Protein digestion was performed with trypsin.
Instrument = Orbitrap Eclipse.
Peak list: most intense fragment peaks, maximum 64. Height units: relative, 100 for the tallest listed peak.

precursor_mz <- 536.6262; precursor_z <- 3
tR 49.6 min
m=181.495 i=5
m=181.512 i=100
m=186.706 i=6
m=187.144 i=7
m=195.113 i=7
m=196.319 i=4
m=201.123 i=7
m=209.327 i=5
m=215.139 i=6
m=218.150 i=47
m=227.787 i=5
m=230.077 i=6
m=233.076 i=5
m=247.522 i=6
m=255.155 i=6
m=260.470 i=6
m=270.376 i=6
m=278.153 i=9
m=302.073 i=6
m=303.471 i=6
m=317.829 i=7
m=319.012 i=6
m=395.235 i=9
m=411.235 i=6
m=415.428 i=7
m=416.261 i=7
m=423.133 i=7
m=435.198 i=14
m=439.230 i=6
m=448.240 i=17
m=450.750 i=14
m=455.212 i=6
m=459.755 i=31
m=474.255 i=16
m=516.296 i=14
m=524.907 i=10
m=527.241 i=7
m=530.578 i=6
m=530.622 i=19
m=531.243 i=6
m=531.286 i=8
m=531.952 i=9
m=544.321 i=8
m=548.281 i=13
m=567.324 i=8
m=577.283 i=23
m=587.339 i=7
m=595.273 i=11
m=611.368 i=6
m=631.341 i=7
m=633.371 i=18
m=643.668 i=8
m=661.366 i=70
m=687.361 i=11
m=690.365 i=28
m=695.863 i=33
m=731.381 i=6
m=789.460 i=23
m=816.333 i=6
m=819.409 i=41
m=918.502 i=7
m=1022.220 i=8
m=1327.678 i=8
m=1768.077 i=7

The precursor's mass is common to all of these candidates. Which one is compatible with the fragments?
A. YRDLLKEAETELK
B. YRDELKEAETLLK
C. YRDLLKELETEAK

C, peptide YRDLLKELETEAK. The b and y ion matches total 12 for A, 4 for B and 18 for C.

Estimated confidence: secure
Annotation:
218.15,y2
448.24,y4
577.28,y5
690.37,y6
819.41,y7
474.26,y8^2
587.34,y10^2
435.20,b3
548.28,b4
661.37,b5
789.46,b6
395.24,b6^2
918.50,b7
459.76,b7^2
516.30,b8^2
631.34,b10^2
695.86,b11^2
731.38,b12^2
201.12,y2-NH3
450.75,b7-H2O^2
633.37,a5
530.62,prec-H2O^3